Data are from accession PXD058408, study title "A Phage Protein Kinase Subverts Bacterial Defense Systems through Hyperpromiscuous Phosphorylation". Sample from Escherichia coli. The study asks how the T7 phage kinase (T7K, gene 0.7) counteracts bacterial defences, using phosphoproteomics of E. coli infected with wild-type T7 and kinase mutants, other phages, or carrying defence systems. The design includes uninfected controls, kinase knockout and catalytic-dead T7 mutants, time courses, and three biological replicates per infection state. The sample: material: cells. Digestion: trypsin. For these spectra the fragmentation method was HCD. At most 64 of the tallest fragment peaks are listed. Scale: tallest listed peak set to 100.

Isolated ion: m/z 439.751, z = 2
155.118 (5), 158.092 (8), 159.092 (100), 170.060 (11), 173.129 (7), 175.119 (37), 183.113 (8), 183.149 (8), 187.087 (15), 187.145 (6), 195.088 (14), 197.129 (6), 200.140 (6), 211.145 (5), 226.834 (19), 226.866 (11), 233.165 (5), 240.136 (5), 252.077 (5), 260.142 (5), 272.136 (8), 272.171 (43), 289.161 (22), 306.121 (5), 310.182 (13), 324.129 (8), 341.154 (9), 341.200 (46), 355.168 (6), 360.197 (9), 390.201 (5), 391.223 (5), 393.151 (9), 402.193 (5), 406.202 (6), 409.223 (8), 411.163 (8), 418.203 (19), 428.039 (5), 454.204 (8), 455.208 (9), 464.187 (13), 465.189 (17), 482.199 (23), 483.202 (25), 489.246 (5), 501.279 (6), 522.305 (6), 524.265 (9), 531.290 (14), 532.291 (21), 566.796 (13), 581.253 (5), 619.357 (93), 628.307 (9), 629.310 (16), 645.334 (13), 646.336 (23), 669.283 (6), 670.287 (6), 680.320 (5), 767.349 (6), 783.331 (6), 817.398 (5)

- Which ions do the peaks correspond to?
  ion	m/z
y1 +R	175.119
y3 +FS	409.223
y4 +I	522.305
y5 +P	619.357
y5++	310.182
b2 +MK	260.142
y1-NH3	158.092

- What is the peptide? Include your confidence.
  MKPIFSR
Confidence: 0.95